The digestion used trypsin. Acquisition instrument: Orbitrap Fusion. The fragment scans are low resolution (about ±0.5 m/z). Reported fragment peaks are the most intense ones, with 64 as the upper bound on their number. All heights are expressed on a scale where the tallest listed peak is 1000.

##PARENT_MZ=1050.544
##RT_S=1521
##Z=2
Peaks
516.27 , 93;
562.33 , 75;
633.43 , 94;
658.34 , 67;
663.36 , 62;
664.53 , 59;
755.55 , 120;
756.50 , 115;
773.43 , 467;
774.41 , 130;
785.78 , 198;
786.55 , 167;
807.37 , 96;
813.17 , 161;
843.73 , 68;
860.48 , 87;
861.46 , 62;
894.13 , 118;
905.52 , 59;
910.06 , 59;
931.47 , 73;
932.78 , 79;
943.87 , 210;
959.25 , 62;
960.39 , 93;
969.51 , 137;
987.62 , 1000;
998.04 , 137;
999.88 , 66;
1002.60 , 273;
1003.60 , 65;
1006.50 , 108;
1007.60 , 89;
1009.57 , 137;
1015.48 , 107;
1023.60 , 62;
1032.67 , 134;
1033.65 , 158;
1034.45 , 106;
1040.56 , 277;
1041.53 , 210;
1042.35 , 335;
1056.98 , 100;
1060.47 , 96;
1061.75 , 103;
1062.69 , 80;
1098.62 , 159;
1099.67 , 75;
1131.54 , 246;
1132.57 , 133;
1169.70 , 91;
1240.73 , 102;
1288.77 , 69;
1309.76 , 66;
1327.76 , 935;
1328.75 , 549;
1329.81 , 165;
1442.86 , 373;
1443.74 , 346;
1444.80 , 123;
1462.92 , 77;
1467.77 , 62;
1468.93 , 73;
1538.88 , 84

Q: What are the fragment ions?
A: 1327.76: y13, 1328.75: y13+i, 773.43: b7, 1442.86: y14, 1443.74: y14+i, 1002.60: y10, 1131.54: y11, 1098.62: b10, 969.51: b9, 1132.57: y11+i, 774.41: b7+i, 755.55: b7-H2O, 894.13: y17²⁺, 1240.73: b12, 633.43: y6, 1169.70: b11, 860.48: y8, 1538.88: b15, 1099.67: b10+i, 562.33: y5, 931.47: y9, 843.73: y16²⁺, 658.34: b6, 1309.76: y13-H2O, 1003.60: y10+i, 1467.77: b14, 861.46: y8+i

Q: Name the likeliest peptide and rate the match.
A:
1) ITVTDKDPVEAANIANETAK, firm

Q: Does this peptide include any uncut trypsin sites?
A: 1 skipped, after K6.

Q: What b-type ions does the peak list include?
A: b6, b7, b9, b10, b11, b12, b14 and b15.

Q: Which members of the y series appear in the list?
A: y5, y6, y8, y9, y10, y11, y13, y14, y16 and y17.